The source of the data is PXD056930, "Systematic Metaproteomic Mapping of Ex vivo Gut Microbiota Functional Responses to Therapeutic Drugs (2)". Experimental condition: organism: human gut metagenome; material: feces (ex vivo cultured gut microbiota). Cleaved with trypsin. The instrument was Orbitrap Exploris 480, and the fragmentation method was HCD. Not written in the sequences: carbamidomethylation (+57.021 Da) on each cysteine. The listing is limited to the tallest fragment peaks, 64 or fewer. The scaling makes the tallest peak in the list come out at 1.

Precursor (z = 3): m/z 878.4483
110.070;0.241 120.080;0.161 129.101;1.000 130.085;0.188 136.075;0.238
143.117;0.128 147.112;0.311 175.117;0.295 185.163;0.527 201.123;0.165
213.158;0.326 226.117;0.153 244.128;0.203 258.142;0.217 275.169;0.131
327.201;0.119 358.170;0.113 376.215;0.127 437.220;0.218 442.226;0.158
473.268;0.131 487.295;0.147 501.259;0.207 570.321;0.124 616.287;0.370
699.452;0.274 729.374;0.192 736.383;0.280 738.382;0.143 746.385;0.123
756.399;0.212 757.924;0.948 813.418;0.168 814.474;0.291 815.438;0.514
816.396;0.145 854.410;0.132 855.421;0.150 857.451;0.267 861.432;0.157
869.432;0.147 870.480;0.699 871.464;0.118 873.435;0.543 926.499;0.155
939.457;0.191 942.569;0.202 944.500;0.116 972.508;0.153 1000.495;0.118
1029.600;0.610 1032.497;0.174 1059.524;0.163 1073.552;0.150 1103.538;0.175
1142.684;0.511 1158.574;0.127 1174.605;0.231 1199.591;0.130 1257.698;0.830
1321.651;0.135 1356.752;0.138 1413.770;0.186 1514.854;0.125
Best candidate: VLNDKWGITDGLM[Oxidation]TTVHSTTATQK
ID confidence: 0.99
Lower-ranked matches: none close
Elemental formula: C113H185N31O39S | Theoretical neutral mass: 2632.3167 Da | Precursor mass error: +2.4 ppm | Residues whose order the peaks leave open: V1-L2, T9-G11, S18-A21
Marked peaks:
147.112,y1
275.169,y2
376.215,y3
736.383,y7
873.435,y8
437.220,y8²⁺
972.508,y9
1073.552,y10
1174.605,y11
1321.651,y12
854.410,y16²⁺
939.457,y18²⁺
1032.497,y19²⁺
213.158,b2
327.201,b3
442.226,b4
570.321,b5
756.399,b6
813.418,b7
926.499,b8
1199.591,b11
129.101,y1-H2O
130.085,y1-NH3
258.142,y2-NH3
855.421,y8-H2O
1000.495,y19-CH4SO²⁺
738.382,b6-H2O
185.163,a2
358.170,NDK internal
110.070,H immonium